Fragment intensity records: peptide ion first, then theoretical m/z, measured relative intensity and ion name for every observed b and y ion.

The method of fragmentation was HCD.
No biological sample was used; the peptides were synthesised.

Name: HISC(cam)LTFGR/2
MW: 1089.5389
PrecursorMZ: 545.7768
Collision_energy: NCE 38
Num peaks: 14
175.119 12 y1
232.140 3 y2
251.150 29 b2
338.182 2 b3
356.676 1 b6 2+
379.209 4 y3
480.257 6 y4
498.213 2 b4
593.341 6 y5
611.297 1 b5
712.345 1 b6
753.371 9 y6
840.403 100 y7
953.487 34 y8

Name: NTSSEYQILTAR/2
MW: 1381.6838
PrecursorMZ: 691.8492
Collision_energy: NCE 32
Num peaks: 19
175.119 10 y1
216.098 57 b2
246.156 10 y2
303.130 3 b3
347.204 32 y3
390.162 1 b4
432.751 1 y7 2+
460.288 37 y4
519.205 2 b5
573.372 32 y5
682.268 1 b6
701.430 43 y6
810.326 1 b7
864.494 67 y7
923.411 1 b8
993.536 33 y8
1080.568 64 y9
1167.600 100 y10
1268.648 2 y11

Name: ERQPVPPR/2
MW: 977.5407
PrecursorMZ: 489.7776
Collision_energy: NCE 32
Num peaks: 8
175.119 84 y1
283.176 11 y5 2+
286.151 34 b2
369.224 38 y3
425.256 100 y7 2+
565.346 54 y5
610.331 58 b5
693.404 22 y6

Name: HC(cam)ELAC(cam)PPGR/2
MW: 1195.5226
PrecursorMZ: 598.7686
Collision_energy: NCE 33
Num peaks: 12
175.119 24 y1
232.140 2 y2
298.097 75 b2
426.246 54 y4
427.139 17 b3
530.239 8 y9 2+
586.277 31 y5
611.261 13 b5
657.314 43 y6
770.398 48 y7
899.440 92 y8
1059.471 100 y9

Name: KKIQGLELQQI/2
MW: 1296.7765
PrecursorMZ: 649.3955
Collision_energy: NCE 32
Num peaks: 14
132.102 57 y1
257.197 33 b2
260.160 83 y2
370.281 41 b3
388.219 27 y3
399.248 12 b7 2+
455.790 27 b8 2+
498.340 35 b4
519.819 64 b9 2+
583.848 41 b10 2+
668.445 47 b6
797.488 83 b7
910.572 92 b8
1038.631 100 b9

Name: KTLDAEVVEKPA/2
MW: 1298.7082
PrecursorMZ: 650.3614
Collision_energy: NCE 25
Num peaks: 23
187.108 100 y2
230.150 3 b2
315.203 10 y3
343.234 2 b3
428.742 1 b8 2+
444.245 4 y4
458.261 7 b4
493.264 1 b9 2+
529.298 3 b5
543.314 4 y5
557.311 2 b10 2+
586.314 1 y11 2+
605.838 8 b11 2+
658.341 6 b6
757.409 12 b7
771.425 2 y7
842.462 4 y8
856.477 14 b8
957.489 4 y9
985.520 19 b9
1070.573 4 y10
1113.615 29 b10
1171.620 6 y11

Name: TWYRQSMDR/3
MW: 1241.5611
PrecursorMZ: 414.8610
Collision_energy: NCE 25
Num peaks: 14
175.119 6 y1
254.613 1 y4 2+
288.134 6 b2
290.146 1 y2
304.153 1 b4 2+
368.182 1 b5 2+
396.693 4 y6 2+
411.698 1 b6 2+
421.186 1 y3
478.224 100 y7 2+
508.218 2 y4
571.264 29 y8 2+
636.277 1 y5
822.389 1 b6

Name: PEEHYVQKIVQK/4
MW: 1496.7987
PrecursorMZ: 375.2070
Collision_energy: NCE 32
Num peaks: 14
147.113 79 y1
227.103 23 b2
247.106 34 b4 2+
275.171 39 y2
328.637 41 b5 2+
356.145 34 b3
374.240 100 y3
375.529 18 b9 3+
487.324 41 y4
493.204 100 b4
506.248 19 b8 2+
656.267 61 b5
755.336 42 b6
883.394 22 b7

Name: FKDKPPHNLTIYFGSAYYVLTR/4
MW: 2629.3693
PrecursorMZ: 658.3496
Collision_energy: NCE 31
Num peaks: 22
175.119 40 y1
260.150 4 b4 2+
276.167 29 y2
276.171 29 b2
389.251 54 y3
391.198 7 b3
407.727 6 y6 2+
488.319 89 y4
519.293 9 b4
589.819 15 b10 2+
640.000 10 y16 3+
646.362 52 b11 2+
651.382 100 y5
727.893 69 b12 2+
801.427 16 b13 2+
814.446 67 y6
829.938 21 b14 2+
873.454 34 b15 2+
885.483 20 y7
972.515 10 y8
990.504 17 b17 2+
1029.536 17 y9

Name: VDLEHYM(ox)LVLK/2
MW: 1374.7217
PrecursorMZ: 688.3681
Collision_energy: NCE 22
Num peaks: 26
147.113 22 y1
215.103 6 b2
260.197 31 y2
328.187 10 b3
359.265 5 y3
452.697 1 b7 2+
457.229 11 b4
460.257 14 y7 2+
472.349 3 y4
509.239 8 b8 2+
524.778 13 y8 2+
558.773 7 b9 2+
581.320 100 y9 2+
594.288 20 b5
615.315 2 b10 2+
619.385 7 y5
638.834 27 y10 2+
757.352 9 b6
782.448 22 y6
904.387 6 b7
919.507 27 y7
1017.471 9 b8
1048.550 10 y8
1116.539 28 b9
1161.634 3 y9
1229.623 19 b10